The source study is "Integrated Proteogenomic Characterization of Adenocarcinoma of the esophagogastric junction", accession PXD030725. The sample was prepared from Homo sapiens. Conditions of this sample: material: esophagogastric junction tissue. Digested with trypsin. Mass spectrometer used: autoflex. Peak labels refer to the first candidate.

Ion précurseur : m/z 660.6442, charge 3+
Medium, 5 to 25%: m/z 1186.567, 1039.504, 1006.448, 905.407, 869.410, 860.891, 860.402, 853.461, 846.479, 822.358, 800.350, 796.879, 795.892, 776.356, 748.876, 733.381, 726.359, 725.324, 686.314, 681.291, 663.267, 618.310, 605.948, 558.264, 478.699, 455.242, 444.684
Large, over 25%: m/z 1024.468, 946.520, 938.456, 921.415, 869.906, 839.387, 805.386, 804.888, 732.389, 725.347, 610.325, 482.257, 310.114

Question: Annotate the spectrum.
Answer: y7 = 839.387, y14^2+ 13C = 805.386, y6 = 725.347, y14^2+ = 804.888, b9-H2O = 1024.468, y4 = 482.257, y8 = 938.456, y8-NH3 = 921.415, y5 = 610.325, internal N[Deamidated]GH = 310.114, y15-NH3^2+ = 860.891, b7-H2O = 776.356, y7-NH3 = 822.358, y9 = 1039.504, y15^2+ = 869.410, y15-H2O^2+ = 860.402, b6 = 681.291, b6-H2O = 663.267, y14-H2O^2+ = 795.892, y10 = 1186.567, internal GHIF = 455.242

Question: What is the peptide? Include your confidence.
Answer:
* EIEN[Deamidated]GHIFTVNDQFTSK: highly likely

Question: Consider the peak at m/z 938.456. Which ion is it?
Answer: The annotation at m/z 938.456 is y8, which stands for the last 8 residues (VNDQFTSK), charge 1+.